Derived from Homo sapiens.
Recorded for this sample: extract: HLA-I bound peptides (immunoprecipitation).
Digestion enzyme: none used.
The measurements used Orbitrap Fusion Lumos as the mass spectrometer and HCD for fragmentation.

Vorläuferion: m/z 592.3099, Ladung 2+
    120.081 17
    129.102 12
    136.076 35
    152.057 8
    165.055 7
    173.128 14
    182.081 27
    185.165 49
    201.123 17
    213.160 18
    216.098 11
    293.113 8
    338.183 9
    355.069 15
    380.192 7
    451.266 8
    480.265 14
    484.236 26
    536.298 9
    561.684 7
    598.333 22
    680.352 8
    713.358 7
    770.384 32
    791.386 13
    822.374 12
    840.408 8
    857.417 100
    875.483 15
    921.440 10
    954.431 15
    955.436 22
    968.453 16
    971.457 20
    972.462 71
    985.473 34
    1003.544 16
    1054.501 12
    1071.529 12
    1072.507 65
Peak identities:
mz,ion
182.08,y1
971.46,y7
213.16,b2
293.11,y2-NH3
954.43,y7-NH3
185.17,a2
136.08,immonium Y
Best match: LVDLRNYQY [0.90]
Theoretical neutral mass: 1182.6033 Da; Precursor error: +1.6 ppm; Backbone bonds with an ion: 2 of 8; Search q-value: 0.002; Protein's organism: Homo sapiens; Measured neutral mass: 1182.605 Da